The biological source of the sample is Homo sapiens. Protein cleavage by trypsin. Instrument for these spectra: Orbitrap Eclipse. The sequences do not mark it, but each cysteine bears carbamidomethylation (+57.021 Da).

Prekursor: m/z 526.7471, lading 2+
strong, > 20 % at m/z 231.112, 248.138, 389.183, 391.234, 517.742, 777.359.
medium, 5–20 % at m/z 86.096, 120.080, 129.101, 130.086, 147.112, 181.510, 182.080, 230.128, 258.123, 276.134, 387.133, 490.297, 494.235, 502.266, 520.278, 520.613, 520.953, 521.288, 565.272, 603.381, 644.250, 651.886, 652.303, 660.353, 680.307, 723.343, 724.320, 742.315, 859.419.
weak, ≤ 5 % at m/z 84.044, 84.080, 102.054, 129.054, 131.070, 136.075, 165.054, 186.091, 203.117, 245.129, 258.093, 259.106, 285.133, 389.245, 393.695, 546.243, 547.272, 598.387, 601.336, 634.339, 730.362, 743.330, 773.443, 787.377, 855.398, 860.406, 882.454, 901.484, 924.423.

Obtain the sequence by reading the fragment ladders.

The uncharged mass of the precursor at m/z 526.7471 (2+) is 1051.480 Da.

y fragments, read from the C-terminus, starting with one water and one proton (19.018):
y1 147.112: +128.094 = K
y3 391.234: +244.122 = maybe F + P, or L/I + M; order not shown
y4 520.278: +129.044 = E
y5 680.307: +160.029 = C(+57.02)
y6 777.359: +97.052 = P
y7 924.423: +147.064 = F
The last y ion falls 128.06 short of MH+, which corresponds to Q

Combined: QFPCE<244.122>K. These steps give only the mass of each gap.

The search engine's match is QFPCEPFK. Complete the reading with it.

- PF: calculated 244.121, observed 244.122
Peptide mass: 1051.480 Da (calculated).

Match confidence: 0.99
Fragment ions:
147.112: y1
391.234: y3
520.278: y4
680.307: y5
777.359: y6
389.183: y6²⁺
924.423: y7
276.134: b2
129.101: y1-H2O
130.086: y1-NH3
502.266: y4-H2O
258.123: b2-H2O
259.106: b2-NH3
644.250: b5-H2O
248.138: a2
517.742: p-H2O²⁺
245.129: int FP
387.133: int PCE
84.044: imm. E-H2O
84.080: imm. K-NH3
102.054: imm. E
120.080: imm. F